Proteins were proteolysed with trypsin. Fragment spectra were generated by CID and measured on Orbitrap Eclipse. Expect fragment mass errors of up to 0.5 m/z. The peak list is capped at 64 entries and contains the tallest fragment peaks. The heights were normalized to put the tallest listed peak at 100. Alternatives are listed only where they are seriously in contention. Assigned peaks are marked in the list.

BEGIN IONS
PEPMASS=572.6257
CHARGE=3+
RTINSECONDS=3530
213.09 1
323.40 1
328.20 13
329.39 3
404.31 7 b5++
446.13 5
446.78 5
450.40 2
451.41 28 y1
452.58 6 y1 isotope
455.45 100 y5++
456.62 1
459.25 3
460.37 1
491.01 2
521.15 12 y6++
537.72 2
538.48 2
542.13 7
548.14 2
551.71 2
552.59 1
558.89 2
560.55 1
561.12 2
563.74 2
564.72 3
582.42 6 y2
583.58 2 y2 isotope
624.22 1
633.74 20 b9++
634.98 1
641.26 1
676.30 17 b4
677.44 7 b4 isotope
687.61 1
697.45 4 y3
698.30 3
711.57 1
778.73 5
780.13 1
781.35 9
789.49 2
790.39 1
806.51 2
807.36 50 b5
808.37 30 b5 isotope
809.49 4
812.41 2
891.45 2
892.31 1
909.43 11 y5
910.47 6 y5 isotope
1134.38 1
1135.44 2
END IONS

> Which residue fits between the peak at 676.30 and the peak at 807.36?
Observed 131.06, residue mass 131.04, matched to methionine (M).

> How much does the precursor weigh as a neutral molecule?
1714.855 Da, where the mass equals 3 times (m/z − 1.00728).

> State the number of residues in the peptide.
The peptide has 10 residues.

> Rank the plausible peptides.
{"[TMTpro]-ADGQMPDDMK[TMTpro]": "near certain"}

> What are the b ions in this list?
b4, b5 and b9.

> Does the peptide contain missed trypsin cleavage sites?
No missed cleavages.